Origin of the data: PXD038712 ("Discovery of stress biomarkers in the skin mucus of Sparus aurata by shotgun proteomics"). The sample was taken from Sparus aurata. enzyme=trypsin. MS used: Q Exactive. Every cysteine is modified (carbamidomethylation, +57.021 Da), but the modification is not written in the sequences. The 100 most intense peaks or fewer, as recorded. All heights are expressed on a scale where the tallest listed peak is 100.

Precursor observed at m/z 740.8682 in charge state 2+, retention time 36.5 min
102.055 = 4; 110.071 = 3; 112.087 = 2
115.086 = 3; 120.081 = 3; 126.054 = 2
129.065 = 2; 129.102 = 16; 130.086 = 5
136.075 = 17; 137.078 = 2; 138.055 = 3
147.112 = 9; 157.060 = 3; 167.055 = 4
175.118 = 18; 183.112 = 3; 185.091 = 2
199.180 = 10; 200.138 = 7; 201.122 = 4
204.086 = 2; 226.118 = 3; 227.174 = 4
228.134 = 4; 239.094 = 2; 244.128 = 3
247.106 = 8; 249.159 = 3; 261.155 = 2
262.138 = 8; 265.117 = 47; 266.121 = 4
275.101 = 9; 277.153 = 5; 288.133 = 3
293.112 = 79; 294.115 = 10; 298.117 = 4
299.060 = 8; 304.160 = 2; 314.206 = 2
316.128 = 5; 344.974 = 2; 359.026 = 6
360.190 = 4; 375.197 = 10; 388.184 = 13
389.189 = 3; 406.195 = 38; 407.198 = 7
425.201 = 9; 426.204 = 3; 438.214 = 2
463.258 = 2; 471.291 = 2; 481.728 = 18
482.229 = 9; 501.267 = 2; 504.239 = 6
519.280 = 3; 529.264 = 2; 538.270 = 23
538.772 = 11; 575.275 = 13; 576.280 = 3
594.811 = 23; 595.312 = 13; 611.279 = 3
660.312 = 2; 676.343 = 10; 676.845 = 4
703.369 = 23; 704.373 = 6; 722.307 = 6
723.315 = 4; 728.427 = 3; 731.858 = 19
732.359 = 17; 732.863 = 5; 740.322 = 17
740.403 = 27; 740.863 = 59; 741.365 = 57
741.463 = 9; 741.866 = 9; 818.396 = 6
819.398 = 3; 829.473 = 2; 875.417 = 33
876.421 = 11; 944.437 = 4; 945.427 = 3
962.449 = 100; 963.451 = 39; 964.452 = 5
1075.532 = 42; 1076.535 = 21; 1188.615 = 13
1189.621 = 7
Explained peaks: 175.118 -> y1, 304.160 -> y2, 375.197 -> y3, 504.239 -> y4, 575.275 -> y5, 703.369 -> y6, 818.396 -> y7, 875.417 -> y8, 438.214 -> y8^2, 962.449 -> y9, 481.728 -> y9^2, 1075.532 -> y10, 538.270 -> y10^2, 1188.615 -> y11, 594.811 -> y11^2, 676.343 -> y12^2, 293.112 -> b2, 406.195 -> b3, 519.280 -> b4, 944.437 -> y9-18, 945.427 -> y9-17, 529.264 -> y10-18^2, 275.101 -> b2-18, 388.184 -> b3-18, 501.267 -> b4-18, 102.055 -> a1, 265.117 -> a2, 731.858 -> p-18^2, 740.863 -> p^2, 183.112 -> int(IS-18), 199.180 -> int(LI-28), 200.138 -> int(KA), 201.122 -> int(IS), 227.174 -> int(LI), 244.128 -> int(DK), 249.159 -> int(YL-28), 277.153 -> int(YL), 314.206 -> int(LIS), 112.087 -> R-17 immonium, 136.075 -> Y immonium, 137.078 -> Y immonium 13C, 266.121 -> a2 13C, 294.115 -> b2 13C, 389.189 -> b3-18 13C, 407.198 -> b3 13C, 482.229 -> y9^2 13C, 538.772 -> y10^2 13C, 576.280 -> y5 13C, 595.312 -> y11^2 13C, 676.845 -> y12^2 13C, 704.373 -> y6 13C, 732.359 -> p-18^2 13C, 732.863 -> p-18^2 13C2, 741.365 -> p^2 13C, 741.866 -> p^2 13C2, 819.398 -> y7 13C, 876.421 -> y8 13C, 963.451 -> y9 13C, 964.452 -> y9 13C2, 1076.535 -> y10 13C, 1189.621 -> y11 13C
Sequences that fit:
1. EYLISGDKAEAER - high, 99%
Mods: none
Theoretical neutral mass: 1479.7205 Da
Precursor mass error: +0.9 ppm
Explained intensity: 82%
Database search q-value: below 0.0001
From protein: Programmed cell death protein 4 (pdcd4a, A0A671X7B3)
Location: 339-351
Protein's organism: Sparus aurata
Order not shown by the fragments: none